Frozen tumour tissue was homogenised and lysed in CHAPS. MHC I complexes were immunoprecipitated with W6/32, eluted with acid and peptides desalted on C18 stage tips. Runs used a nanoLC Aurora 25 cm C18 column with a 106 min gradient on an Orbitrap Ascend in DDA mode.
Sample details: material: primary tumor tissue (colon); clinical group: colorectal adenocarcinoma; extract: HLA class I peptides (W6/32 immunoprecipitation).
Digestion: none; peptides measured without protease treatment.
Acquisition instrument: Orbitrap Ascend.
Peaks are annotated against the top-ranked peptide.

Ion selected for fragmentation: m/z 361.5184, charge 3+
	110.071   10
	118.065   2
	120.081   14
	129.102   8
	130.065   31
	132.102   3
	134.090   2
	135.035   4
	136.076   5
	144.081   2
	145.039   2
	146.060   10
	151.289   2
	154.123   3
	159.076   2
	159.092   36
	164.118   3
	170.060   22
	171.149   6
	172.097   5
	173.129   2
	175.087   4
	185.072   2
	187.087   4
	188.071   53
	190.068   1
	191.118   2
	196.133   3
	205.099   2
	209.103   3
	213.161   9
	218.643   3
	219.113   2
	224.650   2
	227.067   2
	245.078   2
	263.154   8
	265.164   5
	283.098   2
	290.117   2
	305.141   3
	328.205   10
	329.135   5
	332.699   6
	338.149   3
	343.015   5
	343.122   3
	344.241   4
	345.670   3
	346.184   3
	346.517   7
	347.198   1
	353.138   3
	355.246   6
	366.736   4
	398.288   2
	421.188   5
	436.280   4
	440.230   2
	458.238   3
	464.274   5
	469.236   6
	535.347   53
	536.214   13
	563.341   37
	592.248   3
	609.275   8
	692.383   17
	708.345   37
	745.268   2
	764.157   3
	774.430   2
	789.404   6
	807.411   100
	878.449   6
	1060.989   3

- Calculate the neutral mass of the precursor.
  Neutral mass: 1081.533 Da; formula: (m/z − 1.00728) × 3.

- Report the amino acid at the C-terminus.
  Tryptophan, written W.

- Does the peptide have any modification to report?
  No, none to report.

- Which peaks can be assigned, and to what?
  y1 205.099, y5++ 329.135, b3 355.246, b5 563.341, b6 692.383, b7 807.411, b8 878.449, y1-H2O 187.087, b7-H2O 789.404, a2 171.149, a5 535.347, AHE internal 338.149, VRAH internal 464.274, immonium H 110.071, immonium W 159.092

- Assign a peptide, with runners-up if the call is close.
  VVRAHEDAW - near certain

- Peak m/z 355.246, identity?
  m/z 355.246, ion b3, the first 3 residues (VVR), charge 1+.

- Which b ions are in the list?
  b3, b5, b6, b7 and b8.

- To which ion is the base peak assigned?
  What appears at m/z 807.411 is b7, namely the first 7 residues (VVRAHED), charge 1+.

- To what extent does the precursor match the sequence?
  The m/z calculates to 361.5174, so the error is +2.7 ppm.